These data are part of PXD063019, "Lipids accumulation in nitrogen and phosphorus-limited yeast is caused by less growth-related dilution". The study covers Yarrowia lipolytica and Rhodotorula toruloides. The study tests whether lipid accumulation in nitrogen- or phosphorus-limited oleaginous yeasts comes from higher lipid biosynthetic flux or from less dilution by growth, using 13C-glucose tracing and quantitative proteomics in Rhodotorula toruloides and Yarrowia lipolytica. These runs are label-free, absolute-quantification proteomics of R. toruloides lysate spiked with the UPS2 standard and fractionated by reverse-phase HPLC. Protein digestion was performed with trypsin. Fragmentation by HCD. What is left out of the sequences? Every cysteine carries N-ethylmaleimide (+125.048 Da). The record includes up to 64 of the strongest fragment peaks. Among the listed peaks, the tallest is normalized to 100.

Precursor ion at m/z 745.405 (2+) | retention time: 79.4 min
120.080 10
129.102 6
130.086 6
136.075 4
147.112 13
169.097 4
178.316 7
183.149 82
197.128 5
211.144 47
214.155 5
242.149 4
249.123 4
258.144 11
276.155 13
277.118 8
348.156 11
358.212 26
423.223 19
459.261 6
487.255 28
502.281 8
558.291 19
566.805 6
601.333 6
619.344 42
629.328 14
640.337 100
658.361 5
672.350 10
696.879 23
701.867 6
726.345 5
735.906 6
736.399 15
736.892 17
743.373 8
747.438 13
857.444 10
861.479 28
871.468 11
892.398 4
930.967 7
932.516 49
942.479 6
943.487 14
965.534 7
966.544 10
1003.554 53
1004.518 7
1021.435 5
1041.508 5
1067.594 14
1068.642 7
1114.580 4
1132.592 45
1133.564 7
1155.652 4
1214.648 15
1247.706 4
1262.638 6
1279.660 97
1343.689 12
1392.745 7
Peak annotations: 147.11 (y1 +K), 276.16 (y2 +E), 423.22 (y3 +F), 619.34 (y5 +PV), 747.44 (y6 +K), 861.48 (y7 +N), 932.52 (y8 +A), 1003.55 (y9 +A), 502.28 (y9 2+), 1132.59 (y10 +E), 566.81 (y10 2+), 1279.66 (y11 +F), 640.34 (y11 2+), 1392.75 (y12 +I), 696.88 (y12 2+), 211.14 (b2 +PI), 358.21 (b3 +F), 487.26 (b4 +E), 558.29 (b5 +A), 629.33 (b6 +A), 743.37 (b7 +N), 871.47 (b8 +K), 1067.59 (b10 +PV), 1214.65 (b11 +F), 1343.69 (b12 +E), 672.35 (b12 2+), 129.10 (y1-H2O), 130.09 (y1-NH3), 258.14 (y2-H2O), 601.33 (y5-H2O), 1114.58 (y10-H2O), 1262.64 (y11-NH3), 726.35 (b7-NH3), 183.15 (a2), 459.26 (a4), 736.40 (p-H2O 2+), 736.89 (p-NH3 2+), 197.13 (internal-PV), 249.12 (internal-FE-CO), 277.12 (internal-FE), 348.16 (internal-FEA), 120.08 (immonium F)
Peptide: PIFEAANKPVFEK
Assignment confidence: high, 99%
Close rivals: nothing close
Elemental formula: C71H108N16O19
Calculated monoisotopic mass: 1488.7977 Da
Matched intensity: 87%
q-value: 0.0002
Cleavage: one end was not made by the enzyme